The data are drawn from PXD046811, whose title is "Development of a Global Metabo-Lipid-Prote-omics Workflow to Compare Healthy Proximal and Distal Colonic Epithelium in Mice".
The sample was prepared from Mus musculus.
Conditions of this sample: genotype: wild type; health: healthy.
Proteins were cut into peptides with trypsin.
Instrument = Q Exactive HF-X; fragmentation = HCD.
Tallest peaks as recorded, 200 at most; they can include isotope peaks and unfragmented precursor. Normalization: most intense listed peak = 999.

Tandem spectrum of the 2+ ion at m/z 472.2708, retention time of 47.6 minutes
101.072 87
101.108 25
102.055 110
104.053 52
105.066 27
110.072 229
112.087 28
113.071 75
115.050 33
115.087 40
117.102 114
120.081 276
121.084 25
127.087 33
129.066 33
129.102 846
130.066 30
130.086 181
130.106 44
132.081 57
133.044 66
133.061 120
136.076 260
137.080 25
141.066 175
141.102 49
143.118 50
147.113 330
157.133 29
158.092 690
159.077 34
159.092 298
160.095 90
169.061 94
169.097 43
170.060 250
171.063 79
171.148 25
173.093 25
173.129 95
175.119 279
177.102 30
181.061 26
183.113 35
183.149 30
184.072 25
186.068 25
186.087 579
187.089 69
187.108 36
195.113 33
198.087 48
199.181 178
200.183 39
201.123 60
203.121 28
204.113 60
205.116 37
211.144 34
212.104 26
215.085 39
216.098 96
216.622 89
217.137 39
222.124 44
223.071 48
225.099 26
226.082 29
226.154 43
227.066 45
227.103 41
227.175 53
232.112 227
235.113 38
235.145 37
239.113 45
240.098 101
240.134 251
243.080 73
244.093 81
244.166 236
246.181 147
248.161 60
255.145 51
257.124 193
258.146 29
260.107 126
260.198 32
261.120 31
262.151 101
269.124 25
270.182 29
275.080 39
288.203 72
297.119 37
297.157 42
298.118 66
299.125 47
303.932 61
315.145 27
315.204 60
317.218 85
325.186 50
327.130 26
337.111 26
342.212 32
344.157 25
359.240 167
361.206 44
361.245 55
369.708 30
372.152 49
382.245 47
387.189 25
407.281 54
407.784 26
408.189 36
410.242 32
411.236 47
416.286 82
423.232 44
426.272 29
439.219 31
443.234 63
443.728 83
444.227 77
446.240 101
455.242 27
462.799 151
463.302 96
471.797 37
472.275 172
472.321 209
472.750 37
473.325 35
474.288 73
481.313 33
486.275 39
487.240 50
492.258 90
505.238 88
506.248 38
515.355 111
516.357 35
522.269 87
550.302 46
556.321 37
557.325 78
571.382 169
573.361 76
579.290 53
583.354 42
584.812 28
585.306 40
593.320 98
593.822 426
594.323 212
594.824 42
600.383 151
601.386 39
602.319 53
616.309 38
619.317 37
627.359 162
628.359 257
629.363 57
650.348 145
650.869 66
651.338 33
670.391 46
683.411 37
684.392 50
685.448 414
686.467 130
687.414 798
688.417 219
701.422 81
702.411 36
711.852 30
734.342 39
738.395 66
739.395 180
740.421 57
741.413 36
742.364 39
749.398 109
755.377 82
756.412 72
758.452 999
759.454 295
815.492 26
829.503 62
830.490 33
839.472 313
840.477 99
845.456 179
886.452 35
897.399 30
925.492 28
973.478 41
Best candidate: NAASQLAIR
Estimated probability: 99%
PTMs: none; Calculated monoisotopic mass: 942.5247 Da; Precursor mass error: +2.5 ppm; Matched intensity: 26%; Source protein: Large ribosomal subunit protein mL45 (Mrpl45, Q9D0Q7); Location: 115-123; Taxon: Mus musculus; Observed mass: 942.527 Da; Order not fixed by the main ion series: N1-A2, Q5-L6
Peak labels: y1 +R at 175.119, y2 +I at 288.203, y3 +A at 359.240, y5 +QL at 600.383, y6 +S at 687.414, y7 +A at 758.452, b2 +NA at 186.087, b3 +A at 257.124, b4 +S at 344.157, y3-NH3 at 342.212, y5-NH3 at 583.354, y6-NH3 at 670.391, b2-NH3 at 169.061, b3-H2O at 239.113, b3-NH3 at 240.098, b4-NH3 at 327.130, a2 at 158.092, internal QLAI at 426.272, Imm-Q at 101.072, Imm-R-NH3 at 112.087, b2 isotope at 187.089, y5 isotope at 601.386, y6 isotope at 688.417, y7 isotope at 759.454